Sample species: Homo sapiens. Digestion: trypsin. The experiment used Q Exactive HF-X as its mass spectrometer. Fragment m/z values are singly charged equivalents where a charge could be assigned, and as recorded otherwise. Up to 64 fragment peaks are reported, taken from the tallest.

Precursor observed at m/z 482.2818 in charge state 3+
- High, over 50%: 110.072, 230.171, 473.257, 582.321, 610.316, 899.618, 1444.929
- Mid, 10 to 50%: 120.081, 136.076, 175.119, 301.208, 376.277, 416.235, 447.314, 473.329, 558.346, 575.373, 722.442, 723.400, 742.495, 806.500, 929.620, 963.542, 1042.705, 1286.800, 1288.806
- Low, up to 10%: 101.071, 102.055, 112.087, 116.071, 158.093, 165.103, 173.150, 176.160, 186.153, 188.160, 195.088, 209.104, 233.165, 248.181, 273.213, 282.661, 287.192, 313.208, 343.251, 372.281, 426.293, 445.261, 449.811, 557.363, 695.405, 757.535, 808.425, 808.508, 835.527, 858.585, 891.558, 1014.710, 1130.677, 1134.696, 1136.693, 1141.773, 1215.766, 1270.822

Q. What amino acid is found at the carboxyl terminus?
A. It is lysine (K).

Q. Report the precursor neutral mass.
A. First m/z − 1.00728, then × 3: 1443.824 Da.

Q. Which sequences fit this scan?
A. [TMT6plex]-AN[Deamidated]GHLFQAK[TMT6plex] 0.99

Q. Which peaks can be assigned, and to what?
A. Imm-Q at 101.071 | Imm-H at 110.072 | Imm-F at 120.081 | cleaved tag at 230.171 | a1 at 273.213 | b1 at 301.208 | y1 at 376.277 | b2 at 416.235 | a3 at 445.261 | y2 at 447.314 | b3 at 473.257 | y3-H2O at 557.363 | y3-NH3 at 558.346 | y3 at 575.373 | a4 at 582.321 | b4 at 610.316 | a5 at 695.405 | y4 at 722.442 | b5 at 723.400 | y5 at 835.527

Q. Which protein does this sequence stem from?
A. Protein kinase C zeta type (PRKCZ, Q05513), residues 128 to 136.

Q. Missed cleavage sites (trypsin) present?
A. No site was missed.

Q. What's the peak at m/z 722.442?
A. Assignment for m/z 722.442: y4, i.e. the last 4 residues (FQAK), charge 1+.